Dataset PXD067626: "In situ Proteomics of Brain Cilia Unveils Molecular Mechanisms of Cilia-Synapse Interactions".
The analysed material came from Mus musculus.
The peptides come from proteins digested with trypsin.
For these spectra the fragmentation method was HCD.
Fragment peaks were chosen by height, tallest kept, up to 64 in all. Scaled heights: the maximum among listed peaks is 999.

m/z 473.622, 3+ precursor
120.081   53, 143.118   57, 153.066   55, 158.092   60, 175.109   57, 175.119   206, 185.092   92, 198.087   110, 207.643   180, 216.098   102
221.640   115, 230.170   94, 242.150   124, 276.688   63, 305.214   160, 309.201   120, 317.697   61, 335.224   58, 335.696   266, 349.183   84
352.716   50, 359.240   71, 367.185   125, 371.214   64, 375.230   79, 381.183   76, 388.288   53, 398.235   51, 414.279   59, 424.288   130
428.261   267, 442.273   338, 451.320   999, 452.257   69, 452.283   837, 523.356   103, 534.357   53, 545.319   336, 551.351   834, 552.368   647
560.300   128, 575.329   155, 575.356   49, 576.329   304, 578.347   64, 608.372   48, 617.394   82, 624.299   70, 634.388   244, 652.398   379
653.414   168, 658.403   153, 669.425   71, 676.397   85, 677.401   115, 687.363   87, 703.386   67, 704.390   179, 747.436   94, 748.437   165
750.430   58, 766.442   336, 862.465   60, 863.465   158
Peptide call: (tmtpro)-FVTNTTK(tmtpro) (good, 95%)
PTMs: a TMTpro tag on the N-terminus and a TMTpro tag on K7
Elemental formula: C52[13C]14H109N11[15N]4O18
Share of listed intensity explained: 52%
Bonds covered: 6 of 6
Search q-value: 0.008
Species: Mus musculus
Observed mass: 1417.844 Da
Order not shown by the fragments: none
Peak identities:
m/z 451.32: y1
m/z 552.37: y2
m/z 276.69: y2²⁺
m/z 653.41: y3
m/z 452.28: b1
m/z 551.35: b2
m/z 652.40: b3
m/z 766.44: b4
m/z 534.36: y2-H2O
m/z 750.43: y4-NH3
m/z 375.23: y4-H2O²⁺
m/z 634.39: b3-H2O
m/z 748.44: b4-H2O
m/z 424.29: a1
m/z 523.36: a2
m/z 198.09: internal-TN-H2O
m/z 216.10: internal-TN
m/z 120.08: Imm-F
m/z 305.21: whole tag
Likely interfering peptide: (tmtpro)-M(ox)GDHLWIAR (3+), giving y1 175.12, y3 359.24, y4 545.32, b3 624.30, y5 658.40